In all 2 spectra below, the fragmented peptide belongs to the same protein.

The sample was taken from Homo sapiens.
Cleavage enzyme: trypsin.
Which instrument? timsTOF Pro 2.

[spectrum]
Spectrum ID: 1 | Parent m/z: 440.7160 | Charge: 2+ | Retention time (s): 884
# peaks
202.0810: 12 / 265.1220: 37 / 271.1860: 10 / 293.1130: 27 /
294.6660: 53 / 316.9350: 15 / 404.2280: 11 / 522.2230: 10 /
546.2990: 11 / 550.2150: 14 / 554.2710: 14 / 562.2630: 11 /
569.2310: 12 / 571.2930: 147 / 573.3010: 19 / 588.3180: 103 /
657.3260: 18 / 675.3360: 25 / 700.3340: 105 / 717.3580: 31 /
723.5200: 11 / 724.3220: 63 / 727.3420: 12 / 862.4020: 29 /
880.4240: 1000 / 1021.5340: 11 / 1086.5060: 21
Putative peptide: YEAGERR, 0.90
What each peak is:
m/z 588.3180: y5
m/z 294.6660: y5++
m/z 717.3580: y6
m/z 293.1130: b2
m/z 550.2150: b5
m/z 571.2930: y5-NH3
m/z 700.3340: y6-NH3
m/z 265.1220: a2
m/z 522.2230: a5
m/z 880.4240: parent

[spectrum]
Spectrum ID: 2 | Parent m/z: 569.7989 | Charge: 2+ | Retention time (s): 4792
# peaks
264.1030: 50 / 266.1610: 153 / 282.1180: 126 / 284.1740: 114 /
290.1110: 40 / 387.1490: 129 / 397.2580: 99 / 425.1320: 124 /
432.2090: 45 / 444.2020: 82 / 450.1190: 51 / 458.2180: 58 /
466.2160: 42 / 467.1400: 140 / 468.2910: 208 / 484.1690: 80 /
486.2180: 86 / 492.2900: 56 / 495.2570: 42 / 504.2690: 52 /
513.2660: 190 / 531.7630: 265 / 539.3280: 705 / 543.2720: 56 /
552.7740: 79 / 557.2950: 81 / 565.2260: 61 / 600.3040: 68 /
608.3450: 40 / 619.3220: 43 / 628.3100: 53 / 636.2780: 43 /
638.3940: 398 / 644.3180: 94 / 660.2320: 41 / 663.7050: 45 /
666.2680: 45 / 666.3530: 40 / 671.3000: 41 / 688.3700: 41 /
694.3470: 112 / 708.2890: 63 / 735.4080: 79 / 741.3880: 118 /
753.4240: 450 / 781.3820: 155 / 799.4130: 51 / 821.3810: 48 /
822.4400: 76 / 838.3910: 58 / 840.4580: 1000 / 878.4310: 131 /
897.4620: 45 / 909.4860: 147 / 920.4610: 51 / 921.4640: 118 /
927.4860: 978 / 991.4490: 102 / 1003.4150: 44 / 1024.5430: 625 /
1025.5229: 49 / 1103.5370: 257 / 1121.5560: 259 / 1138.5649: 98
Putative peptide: NPSSDVAALHK, 0.99
What each peak is:
m/z 284.1740: y2
m/z 397.2580: y3
m/z 468.2910: y4
m/z 539.3280: y5
m/z 638.3940: y6
m/z 753.4240: y7
m/z 840.4580: y8
m/z 927.4860: y9
m/z 1024.5430: y10
m/z 671.3000: b7
m/z 266.1610: y2-H2O
m/z 735.4080: y7-H2O
m/z 822.4400: y8-H2O
m/z 909.4860: y9-H2O
m/z 504.2690: y10-NH3++
m/z 484.1690: b5-NH3
m/z 838.3910: b9-NH3
m/z 387.1490: int PSSD
m/z 486.2180: int PSSDV

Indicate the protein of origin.
Annexin A1 (ANXA1, P04083).

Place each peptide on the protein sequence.
NPSSDVAALHK (43-53), YEAGERR (207-213).

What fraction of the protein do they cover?
The sequence coverage is 18 of 346 residues, equal to 5%.